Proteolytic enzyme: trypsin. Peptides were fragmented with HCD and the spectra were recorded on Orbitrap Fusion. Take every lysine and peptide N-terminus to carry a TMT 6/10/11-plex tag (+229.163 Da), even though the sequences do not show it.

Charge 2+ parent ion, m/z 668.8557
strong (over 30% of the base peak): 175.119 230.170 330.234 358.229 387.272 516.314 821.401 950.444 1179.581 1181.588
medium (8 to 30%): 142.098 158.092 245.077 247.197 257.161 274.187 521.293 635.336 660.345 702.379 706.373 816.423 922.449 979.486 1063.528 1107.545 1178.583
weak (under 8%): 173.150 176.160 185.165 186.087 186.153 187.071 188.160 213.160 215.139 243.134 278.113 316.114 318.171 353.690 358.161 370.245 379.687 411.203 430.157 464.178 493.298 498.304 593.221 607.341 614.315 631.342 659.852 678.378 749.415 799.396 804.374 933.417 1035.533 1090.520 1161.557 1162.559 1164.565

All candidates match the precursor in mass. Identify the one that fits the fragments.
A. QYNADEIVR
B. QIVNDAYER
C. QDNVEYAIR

Answer: A
Looking at matched b and y ions, we get 15 for A, 3 for B and 3 for C.

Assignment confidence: secure, 99%
Interpreted peaks: 158.092 [y1-NH3], 175.119 [y1], 185.165 [IV-CO internal], 186.087 [NA internal], 187.071 [AD internal], 213.160 [IV internal], 215.139 [EI-CO internal], 230.170 [cleaved tag], 243.134 [EI internal], 245.077 [DE internal], 257.161 [y2-NH3], 274.187 [y2], 278.113 [YN internal], 316.114 [ADE internal], 330.234 [a1], 358.161 [DEI internal], 358.229 [b1], 370.245 [y3-NH3], 387.272 [y3], 430.157 [NADE internal], 464.178 [YNAD internal], 493.298 [a2], 498.304 [y4-H2O], 516.314 [y4], 521.293 [b2], 607.341 [a3], 614.315 [y5-NH3], 631.342 [y5], 635.336 [b3], 659.852 [precursor-H2O++], 660.345 [precursor-NH3++], 678.378 [a4], 702.379 [y6], 706.373 [b4], 799.396 [y7-NH3], 804.374 [b5-NH3], 816.423 [y7], 821.401 [b5], 922.449 [a6], 933.417 [b6-NH3], 950.444 [b6], 979.486 [y8], 1035.533 [a7], 1063.528 [b7]